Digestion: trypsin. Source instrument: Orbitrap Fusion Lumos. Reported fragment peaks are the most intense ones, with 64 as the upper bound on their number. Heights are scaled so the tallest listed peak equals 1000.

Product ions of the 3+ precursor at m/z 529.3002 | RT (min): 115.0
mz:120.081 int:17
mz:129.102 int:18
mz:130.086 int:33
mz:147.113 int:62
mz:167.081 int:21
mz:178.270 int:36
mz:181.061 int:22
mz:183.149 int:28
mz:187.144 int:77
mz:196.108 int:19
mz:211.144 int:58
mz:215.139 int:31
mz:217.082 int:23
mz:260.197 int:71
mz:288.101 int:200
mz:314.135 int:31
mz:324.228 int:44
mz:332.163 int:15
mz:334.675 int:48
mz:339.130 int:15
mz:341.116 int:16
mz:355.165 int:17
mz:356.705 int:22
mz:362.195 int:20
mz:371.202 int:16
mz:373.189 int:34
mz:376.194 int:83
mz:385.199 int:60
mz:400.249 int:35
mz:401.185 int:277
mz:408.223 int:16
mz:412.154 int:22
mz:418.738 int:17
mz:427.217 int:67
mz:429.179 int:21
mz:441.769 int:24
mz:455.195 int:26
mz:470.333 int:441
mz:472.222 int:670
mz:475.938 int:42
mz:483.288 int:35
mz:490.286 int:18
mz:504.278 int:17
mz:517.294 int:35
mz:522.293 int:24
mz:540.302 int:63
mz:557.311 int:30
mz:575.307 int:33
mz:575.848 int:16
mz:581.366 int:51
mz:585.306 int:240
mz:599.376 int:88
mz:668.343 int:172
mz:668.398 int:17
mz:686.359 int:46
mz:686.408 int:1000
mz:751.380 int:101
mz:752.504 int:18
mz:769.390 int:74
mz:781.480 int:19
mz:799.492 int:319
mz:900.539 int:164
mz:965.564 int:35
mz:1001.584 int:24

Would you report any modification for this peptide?
Yes: an acetaldehyde adduct on the N-terminus and oxidation on M2.

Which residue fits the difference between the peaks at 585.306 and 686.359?
The gap amounts to 101.053; the matching residue is threonine (T) at residue mass 101.048.

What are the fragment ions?
147.113,y1
260.197,y2
187.144,y3²⁺
470.333,y4
599.376,y5
686.408,y6
799.492,y7
400.249,y7²⁺
900.539,y8
1001.584,y9
288.101,b2
401.185,b3
472.222,b4
585.306,b5
686.359,b6
129.102,y1-H2O
130.086,y1-NH3
581.366,y5-H2O
668.398,y6-H2O
781.480,y7-H2O
441.769,y8-H2O²⁺
408.223,b4-CH4SO
455.195,b4-NH3
668.343,b6-H2O
769.390,b7-H2O
373.189,a3
557.311,a5
183.149,PL-CO internal
211.144,PL internal
215.139,LT internal
217.082,SE internal
314.135,SEP internal
324.228,PLI internal
332.163,M[+15.9949]LA internal
427.217,LSEP internal

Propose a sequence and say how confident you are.
[+26.0157]-NM[+15.9949]LALTTLSEPLIK
Assignment confidence: probable, 90%